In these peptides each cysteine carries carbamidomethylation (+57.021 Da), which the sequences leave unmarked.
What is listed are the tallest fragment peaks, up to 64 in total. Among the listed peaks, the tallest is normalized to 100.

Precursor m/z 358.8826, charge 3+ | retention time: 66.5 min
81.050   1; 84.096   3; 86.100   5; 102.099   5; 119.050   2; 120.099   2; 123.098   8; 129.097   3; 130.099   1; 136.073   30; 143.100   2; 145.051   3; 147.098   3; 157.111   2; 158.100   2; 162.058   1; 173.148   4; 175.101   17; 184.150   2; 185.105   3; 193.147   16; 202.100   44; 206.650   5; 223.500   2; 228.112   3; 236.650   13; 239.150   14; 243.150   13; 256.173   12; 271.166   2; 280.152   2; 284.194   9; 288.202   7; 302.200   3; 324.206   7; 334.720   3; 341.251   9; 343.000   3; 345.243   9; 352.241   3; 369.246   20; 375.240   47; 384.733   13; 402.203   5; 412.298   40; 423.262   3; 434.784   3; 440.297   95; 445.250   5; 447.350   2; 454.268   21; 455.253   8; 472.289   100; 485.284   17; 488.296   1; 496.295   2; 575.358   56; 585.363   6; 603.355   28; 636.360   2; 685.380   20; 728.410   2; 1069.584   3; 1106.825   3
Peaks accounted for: 288.20 [y2 +LR]; 375.24 [y3 +S]; 472.29 [y4 +P]; 236.65 [y4++]; 488.30 [y8++]; 256.17 [b2 +VR]; 440.30 [b4 +IA]; 603.36 [b5 +Y]; 455.25 [y4-NH3]; 239.15 [b2-NH3]; 352.24 [b3-NH3]; 136.07 [Y immonium]
Possible peptides:
- VRIAYPSLR, 99%
Precursor error: -8.0 ppm | Matched intensity: 46% | Source protein: Melanoma-associated antigen 4 (MAGEA4, P43358) | Position in protein: 298-306 | Order not shown by the fragments: I3-A4, L8-R9

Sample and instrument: The material is from Homo sapiens. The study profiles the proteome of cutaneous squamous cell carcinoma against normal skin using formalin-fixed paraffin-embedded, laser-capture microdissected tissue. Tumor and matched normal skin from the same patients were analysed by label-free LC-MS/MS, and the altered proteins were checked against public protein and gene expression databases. Sample conditions: material: skin tissue, formalin-fixed paraffin-embedded, laser-capture microdissected; clinical group: cutaneous squamous cell carcinoma tumor. Digestion of the proteins employed trypsin. Acquisition instrument: LTQ Orbitrap.